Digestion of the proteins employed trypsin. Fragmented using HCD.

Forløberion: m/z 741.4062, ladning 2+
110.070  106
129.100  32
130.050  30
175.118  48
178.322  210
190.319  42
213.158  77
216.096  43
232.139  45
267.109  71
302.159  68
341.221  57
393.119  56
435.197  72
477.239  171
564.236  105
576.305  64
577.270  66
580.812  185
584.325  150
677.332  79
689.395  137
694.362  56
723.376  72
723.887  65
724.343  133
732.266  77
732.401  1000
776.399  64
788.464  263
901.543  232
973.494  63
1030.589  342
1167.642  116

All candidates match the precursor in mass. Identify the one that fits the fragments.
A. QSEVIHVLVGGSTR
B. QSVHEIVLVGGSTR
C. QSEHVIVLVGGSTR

Choose B, QSVHEIVLVGGSTR.

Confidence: 0.99
Fragment annotation:
175.118: y1
477.239: y5
576.305: y6
689.395: y7
788.464: y8
901.543: y9
1030.589: y10
1167.642: y11
584.325: y11^2
216.096: b2
694.362: b6
435.197: b4-NH3
564.236: b5-NH3
677.332: b6-NH3
776.399: b7-NH3
732.401: p-H2O^2
213.158: IV internal
267.109: HE internal
110.070: immonium H